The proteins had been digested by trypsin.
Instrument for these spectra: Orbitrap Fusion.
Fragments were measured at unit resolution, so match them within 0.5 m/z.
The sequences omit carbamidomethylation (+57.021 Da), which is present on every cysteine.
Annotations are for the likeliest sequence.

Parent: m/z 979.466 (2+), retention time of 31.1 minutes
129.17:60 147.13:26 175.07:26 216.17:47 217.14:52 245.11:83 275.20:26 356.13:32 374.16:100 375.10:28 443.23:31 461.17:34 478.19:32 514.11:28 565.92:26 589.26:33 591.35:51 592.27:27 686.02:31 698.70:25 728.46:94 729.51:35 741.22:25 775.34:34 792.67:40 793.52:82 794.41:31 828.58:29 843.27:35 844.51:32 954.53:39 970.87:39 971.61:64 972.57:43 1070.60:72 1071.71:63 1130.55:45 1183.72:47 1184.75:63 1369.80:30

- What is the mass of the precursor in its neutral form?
  Evaluating 2 × (m/z − 1.00728) gives 1956.917 Da.

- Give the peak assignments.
  147.13: y1
275.20: y2
591.35: y5
728.46: y6
971.61: y8
1070.60: y9
1183.72: y10
1369.80: y11
245.11: b2
374.16: b3
461.17: b4
589.26: b5
775.34: b6
129.17: y1-H2O
356.13: b3-H2O
443.23: b4-H2O
217.14: a2
970.87: precursor-H2O++
375.10: b3 isotope
729.51: y6 isotope
972.57: y8 isotope

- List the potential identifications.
  DEESQWLVQDHSQTKK
Probability correct: 0.99

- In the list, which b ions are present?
  b2, b3, b4, b5 and b6.

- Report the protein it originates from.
  Glycolipid-binding domain-containing protein (MSMEI_6164, I7FUL5), residues 94 to 109; the same sequence is also encoded elsewhere (other genes: 1).